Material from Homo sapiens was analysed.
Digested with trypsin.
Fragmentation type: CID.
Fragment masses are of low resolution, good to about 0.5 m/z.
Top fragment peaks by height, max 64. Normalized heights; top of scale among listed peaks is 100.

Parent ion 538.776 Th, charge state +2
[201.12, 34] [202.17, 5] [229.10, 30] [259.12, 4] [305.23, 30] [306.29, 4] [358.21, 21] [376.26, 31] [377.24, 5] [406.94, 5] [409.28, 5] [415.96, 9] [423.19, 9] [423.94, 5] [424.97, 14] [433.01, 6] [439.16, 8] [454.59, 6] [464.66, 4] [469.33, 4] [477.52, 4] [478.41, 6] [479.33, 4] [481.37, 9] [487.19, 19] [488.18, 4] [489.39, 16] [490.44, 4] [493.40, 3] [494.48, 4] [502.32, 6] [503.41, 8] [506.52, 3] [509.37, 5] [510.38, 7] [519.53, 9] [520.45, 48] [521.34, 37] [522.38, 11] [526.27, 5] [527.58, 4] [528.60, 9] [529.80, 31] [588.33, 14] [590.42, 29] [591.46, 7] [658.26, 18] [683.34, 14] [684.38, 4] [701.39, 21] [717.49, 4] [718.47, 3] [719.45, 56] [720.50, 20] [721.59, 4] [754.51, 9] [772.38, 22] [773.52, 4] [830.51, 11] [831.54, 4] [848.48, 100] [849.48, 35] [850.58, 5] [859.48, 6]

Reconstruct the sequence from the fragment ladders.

The uncharged mass of the precursor at m/z 538.776 (2+) is 1075.537 Da.

y-ion ladder, read starting at the C-terminus, from H2O plus a proton (19.018):
y 305.23: +286.21 = a gap that this step does not resolve
y 376.26: +71.03 = A
y 489.39: +113.13 = L/I
y 590.42: +101.03 = T
y 719.45: +129.03 = E
y 848.48: +129.03 = E
From the end of the y ladder to the whole peptide (MH+): 228.06 = a gap (could be D + L/I, or E + V, or M + P, or N + N, in either order)

The b series is read from the N-terminus and starts from a proton (1.007):
b2 229.10: +228.09 = a gap (could be D + L/I, or E + V, or M + P, or N + N, in either order)
b3 358.21: +129.11 = E
b4 487.19: +128.98 = E
b5 588.33: +101.14 = T
b6 701.39: +113.06 = L/I
b7 772.38: +70.99 = A
b8 859.48: +87.10 = S
Going from the last b ion to the whole peptide (MH+ minus water): 199.05 = a gap (could be A + K/Q, in either order)

Combined: [228.09]EETLAS[199.05]. These steps give only the mass of each gap. L = Leu or Ile.

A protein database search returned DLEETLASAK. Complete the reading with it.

228.09 Da is DL, whose residues add up to 228.111.
199.05 Da is AK, whose residues add up to 199.132.
Peptide mass: 1075.540 Da (calculated).

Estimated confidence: very strong, 99%
Ions assigned: y3 (305.23), y4 (376.26), y5 (489.39), y6 (590.42), y7 (719.45), y8 (848.48), y8++ (424.97), y9++ (481.37), b2 (229.10), b3 (358.21), b4 (487.19), b5 (588.33), b6 (701.39), b7 (772.38), b8 (859.48), y8-H2O (830.51), b4-H2O (469.33), b6-H2O (683.34), b7-H2O (754.51), a2 (201.12), p-H2O++ (529.80), y4 13C (377.24), b4 13C (488.18), y5 13C (490.44), y6 13C (591.46), b6-H2O 13C (684.38), y7 13C (720.50), b7 13C (773.52), y8 13C (849.48)